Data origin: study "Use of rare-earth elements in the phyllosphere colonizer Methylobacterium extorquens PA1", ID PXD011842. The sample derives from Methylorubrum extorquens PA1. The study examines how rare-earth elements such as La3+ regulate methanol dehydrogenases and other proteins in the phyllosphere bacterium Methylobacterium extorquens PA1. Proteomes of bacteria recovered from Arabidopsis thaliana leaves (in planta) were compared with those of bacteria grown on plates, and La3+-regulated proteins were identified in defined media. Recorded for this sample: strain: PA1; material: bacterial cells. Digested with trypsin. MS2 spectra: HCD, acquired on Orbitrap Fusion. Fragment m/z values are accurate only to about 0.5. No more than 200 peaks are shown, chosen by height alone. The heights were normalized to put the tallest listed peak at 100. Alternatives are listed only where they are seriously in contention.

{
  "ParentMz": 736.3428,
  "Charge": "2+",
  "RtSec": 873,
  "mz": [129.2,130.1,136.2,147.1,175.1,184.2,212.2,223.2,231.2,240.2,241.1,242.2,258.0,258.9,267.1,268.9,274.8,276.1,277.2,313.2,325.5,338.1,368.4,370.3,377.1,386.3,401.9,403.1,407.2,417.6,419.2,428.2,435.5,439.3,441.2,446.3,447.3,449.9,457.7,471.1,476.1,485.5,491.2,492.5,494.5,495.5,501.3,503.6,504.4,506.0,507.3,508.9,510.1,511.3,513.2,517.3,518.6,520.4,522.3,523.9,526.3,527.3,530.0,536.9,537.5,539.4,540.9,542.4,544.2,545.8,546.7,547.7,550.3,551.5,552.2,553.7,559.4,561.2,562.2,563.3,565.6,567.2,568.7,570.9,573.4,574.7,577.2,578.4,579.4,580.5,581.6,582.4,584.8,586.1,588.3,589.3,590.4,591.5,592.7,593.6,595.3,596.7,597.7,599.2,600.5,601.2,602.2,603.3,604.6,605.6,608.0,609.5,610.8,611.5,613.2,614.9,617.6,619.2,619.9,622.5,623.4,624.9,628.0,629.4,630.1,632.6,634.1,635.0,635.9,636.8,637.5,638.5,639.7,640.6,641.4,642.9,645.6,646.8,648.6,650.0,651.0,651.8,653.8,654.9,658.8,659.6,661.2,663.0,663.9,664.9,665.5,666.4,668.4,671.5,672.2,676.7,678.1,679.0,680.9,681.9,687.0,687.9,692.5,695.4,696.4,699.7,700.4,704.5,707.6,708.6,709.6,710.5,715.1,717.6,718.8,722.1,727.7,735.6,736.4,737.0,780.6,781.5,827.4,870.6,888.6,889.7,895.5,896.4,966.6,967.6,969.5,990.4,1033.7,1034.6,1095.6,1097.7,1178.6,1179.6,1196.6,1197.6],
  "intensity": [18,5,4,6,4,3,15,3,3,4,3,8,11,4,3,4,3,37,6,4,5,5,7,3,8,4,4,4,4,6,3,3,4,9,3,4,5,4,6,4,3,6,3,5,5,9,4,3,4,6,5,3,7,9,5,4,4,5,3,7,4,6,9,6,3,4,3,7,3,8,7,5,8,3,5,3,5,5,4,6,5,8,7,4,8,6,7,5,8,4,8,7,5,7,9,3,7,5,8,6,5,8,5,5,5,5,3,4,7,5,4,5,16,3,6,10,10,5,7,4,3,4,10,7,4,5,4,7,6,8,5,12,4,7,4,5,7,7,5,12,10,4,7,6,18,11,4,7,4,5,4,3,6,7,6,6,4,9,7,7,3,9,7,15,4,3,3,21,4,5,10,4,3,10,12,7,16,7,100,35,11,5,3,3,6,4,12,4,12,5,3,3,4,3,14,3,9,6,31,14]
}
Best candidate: M[+15.9949]KTEADAAGAAYEK (confidence 99%)
Mods: oxidation on M1
Theoretical neutral mass: 1470.6661 Da
Precursor error: +3.4 ppm
Intensity explained: 16%
Bonds covered: 8 of 13
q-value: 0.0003
Protein: ATP synthase subunit b 2 (atpF2, A9VYW8)
Residues: 95-108
Organism: Methylorubrum extorquens
Residues whose order the peaks leave open: M1-K2, G9-A11, Y12-E13
Interpreted peaks:
| m/z | ion |
|---|---|
| 129.2 | y1-H2O |
| 136.2 | imm. Y |
| 147.1 | y1 |
| 276.1 | y2 or b2 |
| 439.3 | y3 |
| 638.5 | y6 |
| 727.7 | precursor-H2O 2+ |
| 780.6 | y8 |
| 781.5 | y8 iso1 |
| 895.5 | y9 |
| 896.4 | y9 iso1 |
| 966.6 | y10 |
| 967.6 | y10 iso1 |
| 1033.7 | b11 |
| 1034.6 | b11 iso1 |
| 1095.6 | y11 |
| 1178.6 | b12-H2O or y12-H2O |
| 1196.6 | y12 |
| 1197.6 | y12 iso1 |